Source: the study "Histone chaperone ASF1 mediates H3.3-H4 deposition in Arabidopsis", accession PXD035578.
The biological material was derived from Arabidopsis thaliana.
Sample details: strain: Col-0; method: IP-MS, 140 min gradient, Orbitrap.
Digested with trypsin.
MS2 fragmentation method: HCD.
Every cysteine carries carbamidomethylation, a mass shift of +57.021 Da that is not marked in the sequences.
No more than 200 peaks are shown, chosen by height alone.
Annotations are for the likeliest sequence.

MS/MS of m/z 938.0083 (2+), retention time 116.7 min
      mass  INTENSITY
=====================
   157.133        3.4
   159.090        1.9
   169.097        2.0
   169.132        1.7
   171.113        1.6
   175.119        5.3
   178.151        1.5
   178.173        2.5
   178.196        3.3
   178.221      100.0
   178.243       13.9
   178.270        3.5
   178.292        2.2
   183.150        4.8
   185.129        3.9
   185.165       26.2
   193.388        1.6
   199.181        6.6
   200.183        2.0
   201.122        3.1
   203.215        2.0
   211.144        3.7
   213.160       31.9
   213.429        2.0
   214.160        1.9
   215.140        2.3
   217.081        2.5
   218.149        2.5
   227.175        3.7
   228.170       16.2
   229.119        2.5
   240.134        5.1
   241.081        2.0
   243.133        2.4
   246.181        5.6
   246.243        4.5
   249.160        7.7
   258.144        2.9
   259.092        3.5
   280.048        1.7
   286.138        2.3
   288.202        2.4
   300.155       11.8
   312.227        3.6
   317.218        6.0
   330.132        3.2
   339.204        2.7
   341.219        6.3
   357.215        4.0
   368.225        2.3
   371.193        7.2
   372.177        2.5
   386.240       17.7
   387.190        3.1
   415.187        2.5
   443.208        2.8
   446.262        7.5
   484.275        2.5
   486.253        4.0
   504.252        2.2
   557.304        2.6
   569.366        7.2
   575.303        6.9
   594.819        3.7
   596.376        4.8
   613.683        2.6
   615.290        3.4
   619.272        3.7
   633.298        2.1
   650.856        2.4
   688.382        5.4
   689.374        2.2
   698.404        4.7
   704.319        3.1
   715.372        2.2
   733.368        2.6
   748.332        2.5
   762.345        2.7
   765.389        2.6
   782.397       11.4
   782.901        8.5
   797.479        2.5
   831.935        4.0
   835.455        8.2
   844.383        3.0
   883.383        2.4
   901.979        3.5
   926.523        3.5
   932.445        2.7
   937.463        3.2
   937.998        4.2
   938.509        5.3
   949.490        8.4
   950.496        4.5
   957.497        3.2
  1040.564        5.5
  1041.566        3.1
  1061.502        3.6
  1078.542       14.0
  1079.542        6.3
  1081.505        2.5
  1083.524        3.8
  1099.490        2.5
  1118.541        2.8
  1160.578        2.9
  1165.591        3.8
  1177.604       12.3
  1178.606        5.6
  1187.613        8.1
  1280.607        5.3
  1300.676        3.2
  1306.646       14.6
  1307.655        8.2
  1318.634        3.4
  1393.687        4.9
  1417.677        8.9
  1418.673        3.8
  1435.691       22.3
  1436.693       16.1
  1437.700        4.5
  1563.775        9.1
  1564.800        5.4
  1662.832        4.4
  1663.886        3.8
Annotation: 246.181 (y2 +VK), 317.218 (y3 +A), 446.262 (y4 +E), 575.303 (y5 +E), 688.382 (y6 +L), 835.455 (y7 +F), 949.490 (y8 +N), 1078.542 (y9 +E), 1177.604 (y10 +V), 1306.646 (y11 +E), 1435.691 (y12 +E), 1563.775 (y13 +K), 782.397 (y13 2+), 1662.832 (y14 +V), 831.935 (y14 2+), 213.160 (b2 +VI), 312.227 (b3 +V), 569.366 (b5 +KE), 698.404 (b6 +E), 797.479 (b7 +V), 926.523 (b8 +E), 1040.564 (b9 +N), 1187.613 (b10 +F), 650.856 (b11 2+ +L), 715.372 (b12 2+ +E), 228.170 (y2-H2O), 557.304 (y5-H2O), 1061.502 (y9-NH3), 1160.578 (y10-NH3), 1417.677 (y12-H2O), 185.165 (a2), 171.113 (internal-AV), 201.122 (internal-EV-CO), 215.140 (internal-LE-CO), 229.119 (internal-EV), 240.134 (internal-KE-H2O), 241.081 (internal-EE-H2O), 243.133 (internal-LE), 258.144 (internal-KE), 259.092 (internal-EE), 300.155 (internal-EAV), 330.132 (internal-EEA), 339.204 (internal-VKE-H2O), 357.215 (internal-VKE), 372.177 (internal-LEE), 387.190 (internal-KEE), 486.253 (internal-VKEE), 782.901 (y13 2+ isotope), 950.496 (y8 isotope), 1041.566 (b9 isotope), 1079.542 (y9 isotope), 1178.606 (y10 isotope), 1307.655 (y11 isotope), 1418.673 (y12-H2O isotope), 1436.693 (y12 isotope), 1437.700 (y12 2nd isotope)
Ranked matches:
  VIVKEEVENFLEEAVK 0.99
Modified residues: none
Chemical formula: C85H139N19O28
Calculated monoisotopic mass: 1874.0037 Da
Precursor mass error: -0.9 ppm
Matched intensity: 53%
Backbone bonds with an ion: 13 of 15
Neutral mass: 1874.002 Da
Residues whose order the peaks leave open: V1-I2, V15-K16